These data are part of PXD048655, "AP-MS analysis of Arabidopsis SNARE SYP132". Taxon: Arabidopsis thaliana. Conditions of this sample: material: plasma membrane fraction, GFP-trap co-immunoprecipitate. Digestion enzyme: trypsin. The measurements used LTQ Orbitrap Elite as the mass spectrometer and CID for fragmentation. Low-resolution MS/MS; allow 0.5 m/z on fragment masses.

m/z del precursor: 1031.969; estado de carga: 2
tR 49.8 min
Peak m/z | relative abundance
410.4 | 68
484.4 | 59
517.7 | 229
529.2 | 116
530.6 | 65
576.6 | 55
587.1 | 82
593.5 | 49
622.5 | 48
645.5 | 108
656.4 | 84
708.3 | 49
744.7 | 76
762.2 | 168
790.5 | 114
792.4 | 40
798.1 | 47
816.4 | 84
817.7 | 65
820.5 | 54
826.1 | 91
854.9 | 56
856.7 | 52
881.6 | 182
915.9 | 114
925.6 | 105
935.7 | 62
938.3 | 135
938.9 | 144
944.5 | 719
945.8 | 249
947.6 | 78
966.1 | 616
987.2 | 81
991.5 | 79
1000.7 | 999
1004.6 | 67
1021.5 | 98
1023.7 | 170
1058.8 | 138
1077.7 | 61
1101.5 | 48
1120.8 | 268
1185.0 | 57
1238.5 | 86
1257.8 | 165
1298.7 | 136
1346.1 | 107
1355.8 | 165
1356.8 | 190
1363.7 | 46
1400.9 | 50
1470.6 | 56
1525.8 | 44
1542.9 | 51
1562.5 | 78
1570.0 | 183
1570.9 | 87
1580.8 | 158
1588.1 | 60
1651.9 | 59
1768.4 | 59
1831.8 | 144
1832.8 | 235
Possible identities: unidentified